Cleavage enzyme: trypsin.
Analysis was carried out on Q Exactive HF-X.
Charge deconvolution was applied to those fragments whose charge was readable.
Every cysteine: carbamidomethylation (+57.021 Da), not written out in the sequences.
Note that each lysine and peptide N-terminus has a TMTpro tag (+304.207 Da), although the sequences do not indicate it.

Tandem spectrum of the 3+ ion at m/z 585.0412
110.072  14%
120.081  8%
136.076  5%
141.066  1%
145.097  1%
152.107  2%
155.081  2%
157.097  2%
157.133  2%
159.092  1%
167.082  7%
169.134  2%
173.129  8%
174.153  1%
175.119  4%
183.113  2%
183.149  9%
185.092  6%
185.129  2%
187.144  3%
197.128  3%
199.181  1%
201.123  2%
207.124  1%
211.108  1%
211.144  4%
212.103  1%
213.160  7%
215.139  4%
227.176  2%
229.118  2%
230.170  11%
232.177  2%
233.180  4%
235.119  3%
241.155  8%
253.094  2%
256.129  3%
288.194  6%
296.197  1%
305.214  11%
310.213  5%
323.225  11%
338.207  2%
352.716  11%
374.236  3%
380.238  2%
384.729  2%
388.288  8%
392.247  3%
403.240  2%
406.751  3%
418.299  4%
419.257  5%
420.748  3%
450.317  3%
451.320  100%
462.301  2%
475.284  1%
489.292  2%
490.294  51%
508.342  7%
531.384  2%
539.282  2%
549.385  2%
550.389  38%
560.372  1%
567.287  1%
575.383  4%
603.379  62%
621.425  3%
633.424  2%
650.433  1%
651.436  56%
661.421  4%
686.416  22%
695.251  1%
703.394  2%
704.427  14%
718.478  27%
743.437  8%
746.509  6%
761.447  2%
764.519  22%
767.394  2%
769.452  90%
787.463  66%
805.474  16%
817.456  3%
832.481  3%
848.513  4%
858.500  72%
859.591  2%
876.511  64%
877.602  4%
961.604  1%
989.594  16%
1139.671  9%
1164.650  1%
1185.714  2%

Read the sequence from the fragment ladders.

The uncharged mass of the precursor at m/z 585.0412 (3+) is 1752.102 Da.

For the y series, read from the C-terminus and start from water plus a proton (19.018):
y1 451.320: +432.302 = K(+304.21)
y2 550.389: +99.069 = V
y3 651.436: +101.047 = T
y4 764.519: +113.083 = L/I
y5 877.602: +113.083 = L/I
What is left from the last y ion to MH+: 875.51 = a gap, left open

b ions: N-terminus first, starting mass one proton (1.007):
b1 419.257: +418.250 = N with the terminal +304.21
b2 490.294: +71.037 = A
b3 603.379: +113.085 = L/I
b4 704.427: +101.048 = T
b5 805.474: +101.047 = T
b6 876.511: +71.037 = A
b7 989.594: +113.083 = L/I

The matched sequence, NAITTAILTVK, has a theoretical mass of 1752.101 Da. Caveat: nothing in these steps tells L from I.

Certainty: 99%
Fragment annotation:
mz,ion
451.320,y1
550.389,y2
651.436,y3
764.519,y4
877.602,y5
419.257,b1
490.294,b2
603.379,b3
704.427,b4
805.474,b5
876.511,b6
989.594,b7
633.424,y3-H2O
746.509,y4-H2O
859.591,y5-H2O
686.416,b4-H2O
787.463,b5-H2O
858.500,b6-H2O
1185.714,b9-H2O
462.301,a2
575.383,a3
848.513,a6
961.604,a7
157.133,internal-AI-CO
173.129,internal-TV-CO
183.113,internal-TV-H2O
185.129,internal-AI
187.144,internal-IT-CO
197.128,internal-IT-H2O
199.181,internal-IL-CO
201.123,internal-TV
215.139,internal-IT
227.176,internal-IL
305.214,tag ion